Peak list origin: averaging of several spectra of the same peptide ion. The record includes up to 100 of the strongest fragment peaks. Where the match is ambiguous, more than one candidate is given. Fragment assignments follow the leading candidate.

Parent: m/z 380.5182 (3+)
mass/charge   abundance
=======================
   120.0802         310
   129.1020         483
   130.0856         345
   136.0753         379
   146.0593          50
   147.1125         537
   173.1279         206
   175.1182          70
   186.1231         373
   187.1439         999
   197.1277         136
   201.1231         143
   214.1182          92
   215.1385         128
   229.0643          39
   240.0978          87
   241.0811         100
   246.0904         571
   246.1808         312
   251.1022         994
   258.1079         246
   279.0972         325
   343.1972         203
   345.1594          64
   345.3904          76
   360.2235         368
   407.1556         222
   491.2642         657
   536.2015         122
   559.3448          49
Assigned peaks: y1 147.1125, y2 246.1808, y3 360.2235, y4 491.2642, b2 279.0972, b3 407.1556, b4 536.2015, y1-H2O 129.1020, y1-NH3 130.0856, y3-NH3 343.1972, a2 251.1022, int(NV-CO) 186.1231, int(NV) 214.1182, int(QE-H2O) 240.0978, int(MN) 246.0904, int(QE) 258.1079, int(MNV) 345.1594, imm. Y 136.0753
Top candidate: DYQELMNVK (0.99)
Modified residues: none
Elemental formula: C49H78N12O17S
Matched intensity: 73%
Order not shown by the fragments: D1-Y2

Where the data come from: The sample originates from Homo sapiens. The spectra were recorded with HCD fragmentation.